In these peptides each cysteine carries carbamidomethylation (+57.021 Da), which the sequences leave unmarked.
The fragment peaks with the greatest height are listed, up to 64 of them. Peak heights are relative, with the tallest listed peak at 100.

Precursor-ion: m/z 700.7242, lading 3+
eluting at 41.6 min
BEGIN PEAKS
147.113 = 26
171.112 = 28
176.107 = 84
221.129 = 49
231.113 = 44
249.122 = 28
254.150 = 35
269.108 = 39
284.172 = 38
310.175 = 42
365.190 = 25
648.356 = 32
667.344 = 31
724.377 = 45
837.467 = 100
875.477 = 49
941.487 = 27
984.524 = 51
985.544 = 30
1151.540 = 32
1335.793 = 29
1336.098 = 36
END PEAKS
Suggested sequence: VATIHMAIFIQNINHLHK (confidence 0.90)
Modifications: none | Intensity explained: 52% | Cleavages seen: 8 of 17 | Source protein: GTP pyrophosphokinase (relA, O54408) | Residues: 698-715 | Precursor neutral mass: 2099.151 Da
Fragment annotation:
- y1, 147.113
- b2, 171.112
- b3-H2O, 254.150
- internal HM, 269.108
- y2, 284.172
- internal INH, 365.190
- y5, 648.356
- b7, 724.377
- b8, 837.467
- y7, 875.477
- b9, 984.524

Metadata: Protease for the digest: trypsin. Peptide fragmentation: HCD.